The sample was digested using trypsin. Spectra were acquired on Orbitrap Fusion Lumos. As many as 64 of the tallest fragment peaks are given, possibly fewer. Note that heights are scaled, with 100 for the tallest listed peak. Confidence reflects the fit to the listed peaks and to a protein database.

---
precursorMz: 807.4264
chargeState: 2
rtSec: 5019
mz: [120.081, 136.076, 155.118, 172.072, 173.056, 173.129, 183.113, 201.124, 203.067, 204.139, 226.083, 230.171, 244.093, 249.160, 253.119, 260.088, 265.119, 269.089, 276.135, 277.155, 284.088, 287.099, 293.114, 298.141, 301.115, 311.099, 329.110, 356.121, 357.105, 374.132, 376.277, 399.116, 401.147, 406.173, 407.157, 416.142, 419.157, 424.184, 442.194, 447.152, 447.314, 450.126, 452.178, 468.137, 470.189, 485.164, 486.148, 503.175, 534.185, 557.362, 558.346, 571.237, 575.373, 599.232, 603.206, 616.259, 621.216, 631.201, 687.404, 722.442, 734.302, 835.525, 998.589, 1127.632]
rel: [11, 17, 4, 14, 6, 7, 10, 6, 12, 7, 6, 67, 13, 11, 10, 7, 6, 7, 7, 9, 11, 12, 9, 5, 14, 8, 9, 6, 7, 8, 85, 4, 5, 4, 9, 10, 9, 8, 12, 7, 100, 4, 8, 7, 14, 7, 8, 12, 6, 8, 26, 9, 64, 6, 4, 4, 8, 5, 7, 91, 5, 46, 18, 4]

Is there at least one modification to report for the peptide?
Yes; a TMT 6/10/11-plex tag on K12.

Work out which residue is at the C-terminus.
K, lysine.

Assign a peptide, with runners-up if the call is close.
- LSDGNEYLFQAK[TMT6plex] - secure, 99%

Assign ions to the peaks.
  120.08 F immonium
  136.08 Y immonium
  172.07 int(GN)
  173.06 int(DG)
  173.13 a(2)
  183.11 b(2)-18
  201.12 b(2)
  203.07 int(SD)
  226.08 int(NE-18)
  230.17 intact tag
  244.09 int(NE)
  249.16 int(YL-28)
  260.09 int(SDG)
  265.12 int(EY-28)
  276.14 int(FQ)
  277.16 int(YL)
  287.10 int(DGN)
  293.11 int(EY)
  298.14 b(3)-18
  301.12 int(GNE)
  374.13 int(SDGN)
  376.28 y(1)
  407.16 int(NEY)
  416.14 int(DGNE)
  447.31 y(2)
  470.19 b(5)-17
  557.36 y(3)-18
  558.35 y(3)-17
  575.37 y(3)
  599.23 b(6)-17
  616.26 b(6)
  722.44 y(4)
  835.53 y(5)
  998.59 y(6)
  1127.63 y(7)

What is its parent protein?
Spectrin beta chain, non-erythrocytic 1 (Sptbn1, Q62261), residues 2278 to 2289.

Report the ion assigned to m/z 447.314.
The ion y(2) gives the peak at m/z 447.314; it corresponds to the last 2 residues (AK), charge 1+.

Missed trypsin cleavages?
There are none.

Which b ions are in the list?
b2 and b6.